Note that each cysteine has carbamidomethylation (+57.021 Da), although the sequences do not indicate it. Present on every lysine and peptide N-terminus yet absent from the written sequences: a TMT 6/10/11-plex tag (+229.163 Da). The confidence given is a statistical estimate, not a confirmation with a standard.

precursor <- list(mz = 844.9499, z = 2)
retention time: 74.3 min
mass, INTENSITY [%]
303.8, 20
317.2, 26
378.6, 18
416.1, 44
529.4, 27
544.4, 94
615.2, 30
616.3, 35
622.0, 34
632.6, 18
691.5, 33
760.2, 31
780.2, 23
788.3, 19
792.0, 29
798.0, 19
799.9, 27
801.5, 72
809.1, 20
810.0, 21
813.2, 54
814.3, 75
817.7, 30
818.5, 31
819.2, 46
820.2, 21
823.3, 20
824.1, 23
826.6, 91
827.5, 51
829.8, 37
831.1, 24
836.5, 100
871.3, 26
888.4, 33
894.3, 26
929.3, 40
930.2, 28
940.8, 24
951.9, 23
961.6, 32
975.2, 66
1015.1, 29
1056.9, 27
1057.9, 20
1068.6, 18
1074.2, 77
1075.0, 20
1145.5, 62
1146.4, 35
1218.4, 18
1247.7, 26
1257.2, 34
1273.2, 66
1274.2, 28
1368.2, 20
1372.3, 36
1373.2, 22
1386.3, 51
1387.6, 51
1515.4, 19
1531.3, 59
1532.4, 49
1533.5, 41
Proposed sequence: SVQAWQQTVEQR
Confidence: 0.99
Chemical formula: C70[13C]4H118N21[15N]O23 | Precursor error: +0.5 ppm | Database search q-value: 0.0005 | Precursor neutral mass: 1687.885 Da | Residues whose order the peaks leave open: Q7-E10, Q11-R12
Assigned peaks:
836.5 p-NH3^2+
1074.2 y_8
1273.2 y_10
1145.5 y_9
1386.3 b_10
416.1 b_2
929.3 b_6
1372.3 y_11
1146.4 y_9 13C
888.4 y_7
760.2 y_6
615.2 b_4
930.2 b_6 13C
1274.2 y_10 13C
1373.2 y_11 13C
1075.0 y_8 13C

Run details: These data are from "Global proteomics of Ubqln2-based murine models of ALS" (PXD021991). Organisms in this study: Homo sapiens and Mus musculus. Recorded for this sample: material: hippocampus; tmt channels: Ubqln2 knockout and wild type littermates mixed; method: TMT10-plex SPS-MS3, Orbitrap Fusion; fraction: 6. Digestion was done with trypsin. Fragmentation method: CID. Fragment masses are of low resolution, good to about 0.5 m/z.